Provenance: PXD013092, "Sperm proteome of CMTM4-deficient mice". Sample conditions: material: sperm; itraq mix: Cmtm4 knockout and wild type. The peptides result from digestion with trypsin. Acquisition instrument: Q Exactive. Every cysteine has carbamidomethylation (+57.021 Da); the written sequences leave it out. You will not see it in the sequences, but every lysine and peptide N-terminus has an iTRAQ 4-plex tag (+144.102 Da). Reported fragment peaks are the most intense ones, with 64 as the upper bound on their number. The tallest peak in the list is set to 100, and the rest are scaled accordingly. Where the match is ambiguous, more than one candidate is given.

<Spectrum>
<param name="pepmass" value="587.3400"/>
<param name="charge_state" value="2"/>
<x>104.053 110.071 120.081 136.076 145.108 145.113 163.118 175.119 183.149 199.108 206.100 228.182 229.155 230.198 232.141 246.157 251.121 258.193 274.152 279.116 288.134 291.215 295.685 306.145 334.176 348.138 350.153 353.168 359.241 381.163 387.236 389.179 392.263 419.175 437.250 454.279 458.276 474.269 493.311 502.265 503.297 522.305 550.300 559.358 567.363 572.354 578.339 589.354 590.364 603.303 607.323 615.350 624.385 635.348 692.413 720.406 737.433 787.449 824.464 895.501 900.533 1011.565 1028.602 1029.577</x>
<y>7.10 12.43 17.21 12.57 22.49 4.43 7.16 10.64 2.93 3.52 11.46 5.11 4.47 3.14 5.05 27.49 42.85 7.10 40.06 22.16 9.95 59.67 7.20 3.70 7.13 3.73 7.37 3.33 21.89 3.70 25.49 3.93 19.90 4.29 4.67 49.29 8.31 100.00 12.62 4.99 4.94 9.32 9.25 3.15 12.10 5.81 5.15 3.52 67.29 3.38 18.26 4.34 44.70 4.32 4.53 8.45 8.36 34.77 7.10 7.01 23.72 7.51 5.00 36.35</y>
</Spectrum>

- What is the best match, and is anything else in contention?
  ELYGLYK (0.99)

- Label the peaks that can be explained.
  y1 at 291.215; y2 at 454.279; y4 at 624.385; b1 at 274.152; y5 at 787.449; a1 at 246.157; b2 at 387.236; y6 at 900.533; intact tag at 145.108; a2 at 359.241; b4 at 607.323; Imm-Y at 136.076; y3 at 567.363; a3 at 522.305; b3 at 550.300; b5 at 720.406; internal LYG at 334.176; parent-18^2+ at 578.339; y2-17 at 437.250; a5 at 692.413

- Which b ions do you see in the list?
  b1, b2, b3, b4 and b5.

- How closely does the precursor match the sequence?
  The deviation from the calculated m/z of 587.3415 is -2.6 ppm.

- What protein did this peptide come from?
  Acyl-CoA-binding domain-containing protein 7 (Acbd7, Q9D258), residues 28 to 34.

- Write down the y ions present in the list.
  y1, y2, y3, y4, y5 and y6.